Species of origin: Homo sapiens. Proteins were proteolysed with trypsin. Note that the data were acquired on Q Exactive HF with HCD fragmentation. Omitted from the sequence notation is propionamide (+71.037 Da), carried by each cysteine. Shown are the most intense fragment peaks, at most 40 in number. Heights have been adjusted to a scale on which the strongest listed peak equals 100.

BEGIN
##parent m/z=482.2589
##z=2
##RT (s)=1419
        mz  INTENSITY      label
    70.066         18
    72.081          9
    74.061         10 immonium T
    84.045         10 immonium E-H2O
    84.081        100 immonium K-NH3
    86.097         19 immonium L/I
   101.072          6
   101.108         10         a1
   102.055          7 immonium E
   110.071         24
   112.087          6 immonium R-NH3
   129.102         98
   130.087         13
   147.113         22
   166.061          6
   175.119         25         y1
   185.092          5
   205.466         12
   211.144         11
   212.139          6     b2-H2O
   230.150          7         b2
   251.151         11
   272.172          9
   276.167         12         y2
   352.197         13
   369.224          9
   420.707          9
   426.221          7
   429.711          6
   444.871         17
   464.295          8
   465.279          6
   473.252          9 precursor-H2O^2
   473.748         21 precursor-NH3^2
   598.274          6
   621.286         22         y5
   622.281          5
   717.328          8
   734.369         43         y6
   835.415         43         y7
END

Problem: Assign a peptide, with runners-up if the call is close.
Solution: {"KTLSEETR": 0.99}

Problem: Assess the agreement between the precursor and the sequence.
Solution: That is an error of 0.0 ppm, since the calculated m/z is 482.2589.

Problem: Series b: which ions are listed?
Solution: b2.

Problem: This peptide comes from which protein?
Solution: ATPase family AAA domain-containing protein 3A (ATAD3A, Q9NVI7), residues 117 to 124; the same sequence is also encoded elsewhere (other genes: 1).

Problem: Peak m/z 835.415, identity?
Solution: m/z: 835.415 | Ion: y7 | Description: the last 7 residues (TLSEETR), charge 1+